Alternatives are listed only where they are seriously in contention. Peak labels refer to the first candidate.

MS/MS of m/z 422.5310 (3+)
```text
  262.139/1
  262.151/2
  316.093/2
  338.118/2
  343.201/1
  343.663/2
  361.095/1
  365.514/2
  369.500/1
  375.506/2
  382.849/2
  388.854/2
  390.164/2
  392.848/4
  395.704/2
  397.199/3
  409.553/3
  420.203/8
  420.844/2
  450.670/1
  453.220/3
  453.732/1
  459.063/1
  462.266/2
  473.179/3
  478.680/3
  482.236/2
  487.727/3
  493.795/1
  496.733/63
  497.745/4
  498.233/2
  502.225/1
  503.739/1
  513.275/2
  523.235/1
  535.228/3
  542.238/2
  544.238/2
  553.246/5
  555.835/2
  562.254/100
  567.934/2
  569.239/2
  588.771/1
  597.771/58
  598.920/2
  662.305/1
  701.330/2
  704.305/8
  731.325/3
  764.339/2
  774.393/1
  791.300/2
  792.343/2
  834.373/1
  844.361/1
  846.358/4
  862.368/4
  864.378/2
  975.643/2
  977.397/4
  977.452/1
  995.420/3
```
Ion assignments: 262.139 [y2], 420.203 [y4], 535.228 [y5], 395.704 [y7 2+], 453.220 [y8 2+], 496.733 [y9 2+], 562.254 [y10 2+], 597.771 [y11 2+], 487.727 [y9-H2O 2+], 553.246 [y10-H2O 2+], 588.771 [y11-H2O 2+]
Best hit: AAMSDRVDSADK, very high
Formula: C49H84N16O21S
Theoretical neutral mass: 1264.5718 Da
Precursor mass error: -0.5 ppm
Share of listed intensity explained: 68%
Residues whose order the peaks leave open: R6-V7, S9-A10, D11-K12

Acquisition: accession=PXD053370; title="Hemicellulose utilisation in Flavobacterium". The origin of the sample is Flavobacterium sp. F52. Conditions of this sample: strain: DSM2064 (UW101); material: whole cells; medium: minimal A medium with xyloglucan. The sample was digested using trypsin. What were the spectra measured on? Orbitrap Fusion.